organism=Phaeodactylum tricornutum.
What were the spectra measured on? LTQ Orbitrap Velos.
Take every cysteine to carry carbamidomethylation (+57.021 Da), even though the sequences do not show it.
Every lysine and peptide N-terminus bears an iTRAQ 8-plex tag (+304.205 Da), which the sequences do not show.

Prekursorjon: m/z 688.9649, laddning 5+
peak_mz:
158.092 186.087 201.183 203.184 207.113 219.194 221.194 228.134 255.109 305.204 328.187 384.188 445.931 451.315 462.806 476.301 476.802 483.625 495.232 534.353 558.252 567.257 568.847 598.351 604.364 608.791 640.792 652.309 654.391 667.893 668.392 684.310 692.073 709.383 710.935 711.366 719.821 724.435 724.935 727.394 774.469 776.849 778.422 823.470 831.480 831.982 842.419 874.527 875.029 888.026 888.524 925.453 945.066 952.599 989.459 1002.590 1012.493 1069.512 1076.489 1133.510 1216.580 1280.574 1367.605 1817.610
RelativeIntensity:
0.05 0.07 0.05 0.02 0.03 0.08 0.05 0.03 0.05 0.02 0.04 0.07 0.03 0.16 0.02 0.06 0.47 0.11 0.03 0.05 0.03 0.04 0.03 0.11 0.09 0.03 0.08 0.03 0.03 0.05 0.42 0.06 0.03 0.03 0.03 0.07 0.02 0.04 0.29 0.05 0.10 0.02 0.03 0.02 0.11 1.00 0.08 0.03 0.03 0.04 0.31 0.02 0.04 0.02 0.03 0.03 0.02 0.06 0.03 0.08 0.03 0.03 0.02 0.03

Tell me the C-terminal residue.
Residue: lysine (K).

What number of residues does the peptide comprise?
It has 23 residues.

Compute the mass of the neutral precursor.
Take the m/z, subtract 1.00728, multiply what remains by 5, and you get 3439.788 Da.

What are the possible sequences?
NTKPSAQLVDLINASFGSM[Oxidation]DEM[Oxidation]K
Certainty: near certain

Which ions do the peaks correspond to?
internal NA-28 158.092, internal NA 186.087, internal IN 228.134, internal LVD 328.187, internal PSAQ 384.188, y1 451.315, b3^2 476.802, y5^2 495.232, y2-64 534.353, y7-18^2 558.252, y7^2 567.257, b5^2 568.847, y2 598.351, b6^2 604.364, y8-64^2 608.791, y8^2 640.792, y9-64^2 652.309, b7^2 668.392, y9^2 684.310, y3-18 709.383, y10^2 719.821, b8^2 724.935, y3 727.394, b9^2 774.469, y11^2 776.849, y4-64 778.422, b10-17^2 823.470, b10^2 831.982, y4 842.419, b11^2 888.524, y5-64 925.453, b12^2 945.066, b3 952.599, y5 989.459, y6-64 1012.493, y7-64 1069.512, y6 1076.489, y7 1133.510, y8-64 1216.580, y8 1280.574, y9 1367.605

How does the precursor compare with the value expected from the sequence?
Calculated m/z 688.9692 implies an error of -6.2 ppm.